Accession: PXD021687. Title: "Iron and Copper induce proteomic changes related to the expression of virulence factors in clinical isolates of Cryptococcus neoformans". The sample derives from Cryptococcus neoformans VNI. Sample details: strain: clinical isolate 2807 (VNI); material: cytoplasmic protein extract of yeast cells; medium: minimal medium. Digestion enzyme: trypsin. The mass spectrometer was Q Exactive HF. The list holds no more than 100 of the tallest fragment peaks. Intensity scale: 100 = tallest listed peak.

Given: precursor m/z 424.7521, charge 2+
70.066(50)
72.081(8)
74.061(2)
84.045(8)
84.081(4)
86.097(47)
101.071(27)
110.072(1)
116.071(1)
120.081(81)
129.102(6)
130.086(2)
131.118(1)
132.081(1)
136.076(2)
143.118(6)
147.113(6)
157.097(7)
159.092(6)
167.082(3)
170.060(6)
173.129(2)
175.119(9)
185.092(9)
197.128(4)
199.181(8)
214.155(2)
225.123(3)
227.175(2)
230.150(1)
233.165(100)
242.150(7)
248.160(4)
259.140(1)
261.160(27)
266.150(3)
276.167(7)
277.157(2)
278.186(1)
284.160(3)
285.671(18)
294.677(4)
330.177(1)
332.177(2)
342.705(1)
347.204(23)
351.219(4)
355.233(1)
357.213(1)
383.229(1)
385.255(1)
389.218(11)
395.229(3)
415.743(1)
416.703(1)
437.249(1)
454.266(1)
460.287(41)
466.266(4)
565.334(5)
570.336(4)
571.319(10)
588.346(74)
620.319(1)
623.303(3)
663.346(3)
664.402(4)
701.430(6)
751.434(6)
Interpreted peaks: {"y1 +R": 175.119, "y2 +T": 276.167, "y3 +A": 347.204, "y4 +L": 460.287, "y5 +Q": 588.346, "y5^2": 294.677, "y6 +L": 701.430, "y6^2": 351.219, "b2 +FL": 261.160, "b3 +Q": 389.218, "y2-17": 259.140, "y3-17": 330.177, "y5-18": 570.336, "y5-17": 571.319, "y5-18^2": 285.671, "y6-17^2": 342.705, "a2": 233.165, "precursor-18^2": 415.743, "int(LQ-28)": 214.155, "int(LQ)": 242.150, "int(LQL)": 355.233, "T immonium": 74.061, "Q-17 immonium": 84.045, "L/I immonium": 86.097, "Q immonium": 101.071, "F immonium": 120.081}
First choice: FLQLATR
Chance of being right: 99%
Alternative assignments: nothing close
Mods: none; Elemental formula: C39H65N11O10; Calculated mass: 847.4916 Da; Explained intensity: 73%; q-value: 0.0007; Protein match: UDP-glucose 6-dehydrogenase (CNAG_04969, J9VR87); Organism: Cryptococcus neoformans; Observed mass: 847.490 Da; Stretches of unproven order: none